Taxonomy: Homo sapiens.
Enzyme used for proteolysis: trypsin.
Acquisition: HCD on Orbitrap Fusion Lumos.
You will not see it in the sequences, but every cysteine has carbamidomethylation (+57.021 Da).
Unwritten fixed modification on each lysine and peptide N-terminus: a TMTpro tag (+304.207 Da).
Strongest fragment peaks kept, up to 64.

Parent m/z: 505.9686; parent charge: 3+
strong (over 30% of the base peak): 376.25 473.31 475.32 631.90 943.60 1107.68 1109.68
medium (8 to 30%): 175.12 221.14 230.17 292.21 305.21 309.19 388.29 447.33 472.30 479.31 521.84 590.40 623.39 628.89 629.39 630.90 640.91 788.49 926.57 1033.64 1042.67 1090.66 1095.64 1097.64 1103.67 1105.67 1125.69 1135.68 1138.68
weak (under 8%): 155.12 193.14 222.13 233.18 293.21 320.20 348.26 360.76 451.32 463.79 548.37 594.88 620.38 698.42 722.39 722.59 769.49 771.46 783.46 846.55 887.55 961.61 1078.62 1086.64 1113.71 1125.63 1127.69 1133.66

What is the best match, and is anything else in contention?
AVPGS(+79.97)IKR, 99%

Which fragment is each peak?
y1	175.12
y3 2+	360.76
b1	376.25
b2	475.32
b4	629.39
y2-NH3	590.40
y5-H3PO4	846.55
y6-H3PO4	943.60
y6-H3PO4 2+	472.30
y7-H3PO4	1042.67
y7-H3PO4 2+	521.84
b5-H3PO4	698.42
a1	348.26
a2	447.33
precursor-H3PO4 3+	473.31
intact tag	305.21